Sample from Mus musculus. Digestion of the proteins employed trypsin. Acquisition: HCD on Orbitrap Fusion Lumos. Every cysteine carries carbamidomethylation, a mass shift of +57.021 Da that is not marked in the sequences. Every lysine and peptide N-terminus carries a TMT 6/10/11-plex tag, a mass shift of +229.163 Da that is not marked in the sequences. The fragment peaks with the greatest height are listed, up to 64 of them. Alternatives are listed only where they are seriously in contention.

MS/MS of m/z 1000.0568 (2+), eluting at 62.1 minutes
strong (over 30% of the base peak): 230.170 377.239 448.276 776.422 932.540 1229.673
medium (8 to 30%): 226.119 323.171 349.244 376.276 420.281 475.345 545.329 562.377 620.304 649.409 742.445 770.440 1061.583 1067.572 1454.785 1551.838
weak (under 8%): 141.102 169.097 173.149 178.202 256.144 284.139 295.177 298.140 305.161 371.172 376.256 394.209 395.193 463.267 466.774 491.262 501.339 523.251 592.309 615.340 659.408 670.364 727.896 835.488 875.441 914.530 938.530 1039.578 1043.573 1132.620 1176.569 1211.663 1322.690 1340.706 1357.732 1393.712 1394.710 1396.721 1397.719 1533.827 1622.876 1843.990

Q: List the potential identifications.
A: FAPPQPAEPWSSVK
Probability correct: 99%

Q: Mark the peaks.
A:
* 141.102 = int. AP-CO
* 169.097 = int. AP
* 226.119 = int. PQ
* 230.170 = cleaved tag
* 256.144 = int. PW-CO
* 284.139 = int. PW
* 298.140 = int. PAE
* 323.171 = int. PPQ
* 349.244 = a1
* 371.172 = int. PWS
* 376.276 = y1
* 377.239 = b1
* 394.209 = int. APPQ
* 395.193 = int. PAEP
* 420.281 = a2
* 448.276 = b2
* 475.345 = y2
* 491.262 = int. PPQPA
* 523.251 = int. PQPAE
* 545.329 = b3
* 562.377 = y3
* 615.340 = y9²⁺
* 620.304 = int. PPQPAE
* 649.409 = y4
* 670.364 = y10-H2O²⁺
* 727.896 = y11²⁺
* 742.445 = a5
* 770.440 = b5
* 776.422 = y12²⁺
* 835.488 = y5
* 914.530 = y6-H2O
* 932.540 = y6
* 938.530 = b7
* 1039.578 = a8
* 1043.573 = y7-H2O
* 1061.583 = y7
* 1067.572 = b8
* 1132.620 = y8
* 1211.663 = y9-H2O
* 1229.673 = y9
* 1340.706 = y10-NH3
* 1357.732 = y10
* 1454.785 = y11
* 1533.827 = y12-H2O
* 1551.838 = y12
* 1622.876 = y13

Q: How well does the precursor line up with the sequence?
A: The expected m/z is 1000.0563, making the error +0.5 ppm.